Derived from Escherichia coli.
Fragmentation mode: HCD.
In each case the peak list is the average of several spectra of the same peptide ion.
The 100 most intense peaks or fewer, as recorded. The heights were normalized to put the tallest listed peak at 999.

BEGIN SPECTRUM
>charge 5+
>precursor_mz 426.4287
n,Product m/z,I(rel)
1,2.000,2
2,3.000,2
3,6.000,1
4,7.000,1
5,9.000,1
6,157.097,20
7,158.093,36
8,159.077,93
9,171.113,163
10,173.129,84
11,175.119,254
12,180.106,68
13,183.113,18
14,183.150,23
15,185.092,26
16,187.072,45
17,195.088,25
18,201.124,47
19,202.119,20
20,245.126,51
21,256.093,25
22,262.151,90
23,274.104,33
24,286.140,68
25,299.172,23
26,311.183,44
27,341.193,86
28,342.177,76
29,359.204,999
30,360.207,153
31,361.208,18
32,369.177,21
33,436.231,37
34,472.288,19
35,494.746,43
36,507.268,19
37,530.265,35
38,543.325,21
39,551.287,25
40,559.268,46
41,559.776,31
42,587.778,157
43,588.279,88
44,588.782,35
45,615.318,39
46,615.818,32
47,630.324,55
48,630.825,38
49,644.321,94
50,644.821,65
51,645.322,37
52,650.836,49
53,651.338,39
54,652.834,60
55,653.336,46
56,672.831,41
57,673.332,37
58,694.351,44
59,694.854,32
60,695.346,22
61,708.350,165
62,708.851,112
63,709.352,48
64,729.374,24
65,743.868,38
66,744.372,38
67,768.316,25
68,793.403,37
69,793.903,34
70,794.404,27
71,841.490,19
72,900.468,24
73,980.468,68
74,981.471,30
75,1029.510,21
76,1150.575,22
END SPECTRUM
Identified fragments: 175.119 is y1, 262.151 is y2, 359.204 is y3, 180.106 is y3++, 472.288 is y4, 543.325 is y5, 841.490 is y8, 171.113 is b2, 286.140 is b3, 1150.575 is b11, 644.321 is b12++, 672.831 is b13++, 729.374 is b14++, 793.403 is b15++, 158.093 is y1-NH3, 245.126 is y2-NH3, 341.193 is y3-H2O, 342.177 is y3-NH3, 157.097 is internal PS-CO, 159.077 is internal AS, 173.129 is internal SI-CO, 183.113 is internal SI-H2O, 185.092 is internal PS, 187.072 is internal DA, 195.088 is internal HG, 201.124 is internal SI, 256.093 is internal DAS-H2O, 274.104 is internal DAS, 299.172 is internal GLQ, 436.231 is internal HGLQ, 360.207 is y3 M+1, 361.208 is y3 M+2, 644.821 is b12++ M+1, 645.322 is b12++ M+2, 673.332 is b13++ M+1, 793.903 is b15++ M+1, 794.404 is b15++ M+2
Best hit: GLDASIEHDIVHGLQALPSR
Conf.: very strong
Could also be: -
Modifications: none; Backbone bonds with an ion: 11 of 19; Taxon: Escherichia coli; Order taken from the database: G1-L2, A4-V11